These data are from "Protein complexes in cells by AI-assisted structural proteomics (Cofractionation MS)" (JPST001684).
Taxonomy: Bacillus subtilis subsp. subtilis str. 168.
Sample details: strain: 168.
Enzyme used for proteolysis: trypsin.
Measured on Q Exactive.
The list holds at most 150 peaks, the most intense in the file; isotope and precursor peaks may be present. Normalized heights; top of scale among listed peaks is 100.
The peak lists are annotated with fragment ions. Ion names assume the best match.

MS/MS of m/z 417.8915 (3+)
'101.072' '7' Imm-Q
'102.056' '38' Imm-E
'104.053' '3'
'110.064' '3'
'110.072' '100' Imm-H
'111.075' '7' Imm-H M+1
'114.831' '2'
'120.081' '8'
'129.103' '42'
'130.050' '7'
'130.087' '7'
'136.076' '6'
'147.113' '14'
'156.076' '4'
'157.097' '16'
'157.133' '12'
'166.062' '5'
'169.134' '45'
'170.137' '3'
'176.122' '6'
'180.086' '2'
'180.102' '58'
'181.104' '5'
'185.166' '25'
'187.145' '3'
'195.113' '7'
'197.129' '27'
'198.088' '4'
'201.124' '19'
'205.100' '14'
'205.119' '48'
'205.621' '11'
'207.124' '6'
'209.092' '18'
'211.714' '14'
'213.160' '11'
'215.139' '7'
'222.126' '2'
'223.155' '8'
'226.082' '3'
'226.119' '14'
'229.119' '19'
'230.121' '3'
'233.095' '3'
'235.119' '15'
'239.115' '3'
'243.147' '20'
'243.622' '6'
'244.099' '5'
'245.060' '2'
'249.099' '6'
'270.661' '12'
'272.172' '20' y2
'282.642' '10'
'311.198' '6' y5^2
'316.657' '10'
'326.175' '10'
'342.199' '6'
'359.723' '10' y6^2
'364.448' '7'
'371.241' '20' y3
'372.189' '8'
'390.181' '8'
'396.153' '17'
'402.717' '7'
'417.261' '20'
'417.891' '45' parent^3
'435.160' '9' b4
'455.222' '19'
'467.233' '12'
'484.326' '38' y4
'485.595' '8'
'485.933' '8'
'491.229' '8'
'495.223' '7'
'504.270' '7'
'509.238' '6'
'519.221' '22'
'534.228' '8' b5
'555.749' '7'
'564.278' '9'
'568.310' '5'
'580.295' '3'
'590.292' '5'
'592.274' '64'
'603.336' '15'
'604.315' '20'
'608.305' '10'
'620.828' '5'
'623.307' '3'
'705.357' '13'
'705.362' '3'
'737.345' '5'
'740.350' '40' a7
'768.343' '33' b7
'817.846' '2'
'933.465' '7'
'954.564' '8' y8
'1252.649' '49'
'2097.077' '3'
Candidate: [Gln->pyro-Glu]-QGEHVPHLVPR (prob. 0.99)
Cleavages seen: 7 of 10
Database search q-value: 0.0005
From protein: Methylthioribose kinase (mtnK, O31663)